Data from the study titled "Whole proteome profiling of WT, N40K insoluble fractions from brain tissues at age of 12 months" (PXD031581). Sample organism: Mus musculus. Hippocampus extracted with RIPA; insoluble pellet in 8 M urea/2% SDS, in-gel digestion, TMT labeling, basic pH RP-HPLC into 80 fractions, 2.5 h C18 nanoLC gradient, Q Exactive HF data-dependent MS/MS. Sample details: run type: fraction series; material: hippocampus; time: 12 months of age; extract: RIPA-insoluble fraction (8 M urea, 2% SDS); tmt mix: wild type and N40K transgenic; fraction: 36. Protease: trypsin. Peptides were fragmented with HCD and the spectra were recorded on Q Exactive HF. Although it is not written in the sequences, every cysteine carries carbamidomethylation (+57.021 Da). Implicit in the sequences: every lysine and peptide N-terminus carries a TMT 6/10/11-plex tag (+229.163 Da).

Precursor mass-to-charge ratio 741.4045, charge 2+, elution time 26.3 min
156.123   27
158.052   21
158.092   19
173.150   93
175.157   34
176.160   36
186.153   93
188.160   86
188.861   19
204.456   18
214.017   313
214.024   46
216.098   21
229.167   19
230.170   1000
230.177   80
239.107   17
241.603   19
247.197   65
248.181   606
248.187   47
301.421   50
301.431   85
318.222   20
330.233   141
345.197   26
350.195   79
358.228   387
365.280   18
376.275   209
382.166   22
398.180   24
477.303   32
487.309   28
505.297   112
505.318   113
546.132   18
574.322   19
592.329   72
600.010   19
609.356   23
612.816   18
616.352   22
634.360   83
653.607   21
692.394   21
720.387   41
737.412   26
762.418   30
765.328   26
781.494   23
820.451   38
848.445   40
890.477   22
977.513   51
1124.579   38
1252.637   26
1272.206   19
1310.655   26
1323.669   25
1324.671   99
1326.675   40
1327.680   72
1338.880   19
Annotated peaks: {"376.275": "y1", "505.318": "y2", "634.360": "y3", "762.418": "y4", "890.477": "y5", "977.513": "y6", "1124.579": "y7", "358.228": "b1", "505.297": "b2", "592.329": "b3", "720.387": "b4", "848.445": "b5", "487.309": "y2-H2O", "616.352": "y3-H2O", "574.322": "b3-H2O", "330.233": "a1", "477.303": "a2", "692.394": "a4", "820.451": "a5", "230.170": "cleaved tag"}
Rank 1: QFSQQEEK
Assignment confidence: 0.99
Other candidates: n/a
PTMs: only the fixed ones; Elemental formula: C59[13C]8H106N14[15N]2O21; Error: +1.1 ppm; Intensity explained: 50%; Cleavages seen: 7 of 7; Protein: Serine/threonine-protein kinase 10 (Stk10, O55098); Residues: 841-848; Neutral mass: 1480.794 Da